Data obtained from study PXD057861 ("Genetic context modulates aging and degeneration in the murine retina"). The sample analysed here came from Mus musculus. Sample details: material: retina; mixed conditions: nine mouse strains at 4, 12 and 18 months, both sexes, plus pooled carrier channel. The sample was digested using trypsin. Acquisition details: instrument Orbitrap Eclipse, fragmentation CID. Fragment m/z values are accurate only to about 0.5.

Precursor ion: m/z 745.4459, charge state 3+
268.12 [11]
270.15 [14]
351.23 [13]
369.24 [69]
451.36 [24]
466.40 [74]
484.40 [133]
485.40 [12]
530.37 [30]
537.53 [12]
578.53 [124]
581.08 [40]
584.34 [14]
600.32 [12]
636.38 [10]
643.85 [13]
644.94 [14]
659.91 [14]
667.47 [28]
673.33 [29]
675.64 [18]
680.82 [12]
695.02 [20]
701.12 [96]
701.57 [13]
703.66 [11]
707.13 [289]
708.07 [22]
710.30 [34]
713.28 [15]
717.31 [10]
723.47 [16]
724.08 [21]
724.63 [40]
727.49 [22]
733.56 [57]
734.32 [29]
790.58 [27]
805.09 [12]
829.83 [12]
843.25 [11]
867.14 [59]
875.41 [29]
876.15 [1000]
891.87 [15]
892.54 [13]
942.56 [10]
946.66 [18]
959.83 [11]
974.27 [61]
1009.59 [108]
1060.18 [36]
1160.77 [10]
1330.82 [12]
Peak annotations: y5+ (484.40) | b7++ (530.37) | b8++ +T (581.08) | b11++ +GTK[+304.2071] (876.15) | b13++ +PV (974.27) | b14++ +A (1009.59) | b15++ +T (1060.18) | y4-H2O+ (369.24) | y5-H2O+ (466.40) | a5+ (790.58) | y5+ isotope (485.40)
Candidate: [+304.2071]-VVDSLQLTGTK[+304.2071]PVATP - 85%
Modified residues: a TMTpro tag on the N-terminus and a TMTpro tag on K11 | Calculated mass: 2233.3179 Da | Mass error: -0.9 ppm | Cleavages seen: 6 of 15 | Protein: Peroxiredoxin-6 (Prdx6, O08709) | Position in protein: 163-178 | Organism: Mus musculus | Precursor neutral mass: 2233.316 Da | Specificity: one end was not made by the enzyme | Residues whose order the peaks leave open: V1-L7, G9-K11, P12-V13